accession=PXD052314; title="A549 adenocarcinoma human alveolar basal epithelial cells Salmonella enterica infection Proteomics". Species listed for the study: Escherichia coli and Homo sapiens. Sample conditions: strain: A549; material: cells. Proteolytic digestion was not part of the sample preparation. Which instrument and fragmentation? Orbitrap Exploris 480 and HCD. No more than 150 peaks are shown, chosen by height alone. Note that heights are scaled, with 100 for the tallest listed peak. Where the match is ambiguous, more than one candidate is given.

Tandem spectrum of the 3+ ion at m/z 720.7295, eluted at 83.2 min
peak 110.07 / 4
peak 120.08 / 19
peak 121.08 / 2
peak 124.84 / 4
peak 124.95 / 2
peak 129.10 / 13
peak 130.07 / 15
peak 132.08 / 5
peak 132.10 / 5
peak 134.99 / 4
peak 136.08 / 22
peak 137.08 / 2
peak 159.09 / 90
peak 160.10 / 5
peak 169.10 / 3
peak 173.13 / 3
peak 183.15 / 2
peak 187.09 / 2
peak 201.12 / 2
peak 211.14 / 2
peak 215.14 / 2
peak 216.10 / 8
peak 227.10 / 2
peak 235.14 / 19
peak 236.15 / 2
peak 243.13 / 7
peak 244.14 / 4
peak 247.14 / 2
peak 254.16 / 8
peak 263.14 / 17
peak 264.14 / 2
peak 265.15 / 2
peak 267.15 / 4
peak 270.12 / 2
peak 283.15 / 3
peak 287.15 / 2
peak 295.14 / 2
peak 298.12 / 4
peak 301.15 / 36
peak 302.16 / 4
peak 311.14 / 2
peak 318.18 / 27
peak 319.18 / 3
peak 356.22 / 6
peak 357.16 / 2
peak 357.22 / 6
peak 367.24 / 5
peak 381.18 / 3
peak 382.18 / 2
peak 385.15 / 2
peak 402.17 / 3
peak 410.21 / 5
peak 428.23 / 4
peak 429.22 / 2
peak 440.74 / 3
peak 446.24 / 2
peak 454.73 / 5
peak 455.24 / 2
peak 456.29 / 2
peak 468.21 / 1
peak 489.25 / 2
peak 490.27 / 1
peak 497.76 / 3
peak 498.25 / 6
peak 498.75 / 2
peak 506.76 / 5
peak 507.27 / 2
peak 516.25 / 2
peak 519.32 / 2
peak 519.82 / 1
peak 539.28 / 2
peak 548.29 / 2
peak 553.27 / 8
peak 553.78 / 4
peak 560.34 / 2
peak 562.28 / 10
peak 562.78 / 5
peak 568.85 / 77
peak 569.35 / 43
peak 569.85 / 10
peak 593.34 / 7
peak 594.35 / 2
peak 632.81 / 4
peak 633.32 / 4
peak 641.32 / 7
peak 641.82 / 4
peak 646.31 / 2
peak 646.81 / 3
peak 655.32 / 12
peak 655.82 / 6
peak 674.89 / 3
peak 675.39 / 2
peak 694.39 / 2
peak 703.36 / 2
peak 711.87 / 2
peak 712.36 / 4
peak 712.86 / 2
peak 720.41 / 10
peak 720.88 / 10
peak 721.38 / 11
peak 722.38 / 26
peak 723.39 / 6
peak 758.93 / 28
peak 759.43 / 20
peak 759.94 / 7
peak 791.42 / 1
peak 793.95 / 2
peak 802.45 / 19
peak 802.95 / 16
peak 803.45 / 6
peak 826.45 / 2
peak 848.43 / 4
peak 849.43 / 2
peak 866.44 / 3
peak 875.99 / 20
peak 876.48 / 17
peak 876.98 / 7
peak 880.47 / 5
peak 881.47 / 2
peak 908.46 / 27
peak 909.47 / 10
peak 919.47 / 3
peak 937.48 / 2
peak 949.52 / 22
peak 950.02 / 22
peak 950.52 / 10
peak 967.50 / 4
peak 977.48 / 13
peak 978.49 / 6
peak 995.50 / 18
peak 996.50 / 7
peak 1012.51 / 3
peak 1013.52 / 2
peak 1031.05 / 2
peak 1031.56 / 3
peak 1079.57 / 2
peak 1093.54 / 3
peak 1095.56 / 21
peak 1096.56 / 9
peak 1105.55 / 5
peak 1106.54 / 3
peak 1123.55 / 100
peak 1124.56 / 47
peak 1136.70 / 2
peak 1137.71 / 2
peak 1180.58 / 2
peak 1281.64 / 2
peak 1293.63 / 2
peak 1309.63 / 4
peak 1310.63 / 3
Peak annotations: y11+ = 1136.70 | y11++ = 568.85 | y13++ +PD = 674.89 | y15++ +PA = 758.93 | y16++ +S = 802.45 | y17++ +F = 875.99 | y18++ +F = 949.52 | y19++ +Y = 1031.05 | b2+ +VY = 263.14 | b3+ +F = 410.21 | y2-H2O+ = 201.12 | y3-H2O+ = 357.22 | a2+ = 235.14 | PAPD internal = 381.18 | FFS internal = 382.18 | F immonium = 120.08 | Y immonium = 136.08 | F immonium isotope = 121.08 | Y immonium isotope = 137.08 | a2+ isotope = 236.15 | b2+ isotope = 264.14 | y11++ isotope = 569.35 | y11++ 2nd isotope = 569.85 | y13++ isotope = 675.39 | y15++ isotope = 759.43 | y15++ 2nd isotope = 759.94 | y16++ isotope = 802.95 | y16++ 2nd isotope = 803.45 | y17++ isotope = 876.48 | y17++ 2nd isotope = 876.98 | y18++ isotope = 950.02 | y18++ 2nd isotope = 950.52 | y19++ isotope = 1031.56 | y11+ isotope = 1137.71
Ranking:
1. VYFFSPAPDPRALLGGPRTV	high, 90%
PTMs: none
Formula: C102H154N26O26
Calculated monoisotopic mass: 2159.1528 Da
Error: +6.4 ppm
Protein: Protein arginine N-methyltransferase 7 (PRMT7, Q9NVM4)
Protein positions: 649-668
Precursor neutral mass: 2159.167 Da